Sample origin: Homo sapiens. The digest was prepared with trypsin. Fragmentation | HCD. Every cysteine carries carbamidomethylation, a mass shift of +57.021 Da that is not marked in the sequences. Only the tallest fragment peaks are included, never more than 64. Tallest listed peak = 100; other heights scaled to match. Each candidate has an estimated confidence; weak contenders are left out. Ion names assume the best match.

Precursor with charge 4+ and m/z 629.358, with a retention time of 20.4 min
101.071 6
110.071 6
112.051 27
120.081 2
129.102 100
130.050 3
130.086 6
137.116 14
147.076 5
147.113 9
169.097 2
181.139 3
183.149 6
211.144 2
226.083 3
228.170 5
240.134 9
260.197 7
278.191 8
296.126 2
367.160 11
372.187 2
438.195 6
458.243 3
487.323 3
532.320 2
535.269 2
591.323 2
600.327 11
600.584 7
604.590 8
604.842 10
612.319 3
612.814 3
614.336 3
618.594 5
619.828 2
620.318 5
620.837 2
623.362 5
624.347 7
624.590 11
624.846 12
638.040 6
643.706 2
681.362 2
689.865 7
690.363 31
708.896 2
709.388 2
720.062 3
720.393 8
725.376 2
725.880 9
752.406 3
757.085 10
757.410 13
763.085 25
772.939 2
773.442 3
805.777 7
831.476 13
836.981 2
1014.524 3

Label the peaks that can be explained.
101.071 imm Q; 129.102 y_1-18; 130.086 y_1-17; 147.113 y_1; 211.144 b_2-17; 228.170 b_2; 260.197 y_2; 372.187 internal KEN; 487.323 y_4; 604.590 y_20^4; 604.842 y_20^4 M+1; 614.336 b_10^2; 624.846 precursor-18^4; 643.706 y_16^3; 708.896 y_12^2; 720.062 y_18^3; 752.406 b_19^3; 757.410 y_6-17; 763.085 y_19^3; 772.939 y_13^2; 773.442 y_13^2 M+1; 805.777 y_20^3; 831.476 y_7; 836.981 y_14^2

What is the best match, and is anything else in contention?
#1 VKENDQKKKEAKEKGTWVQLK: 99%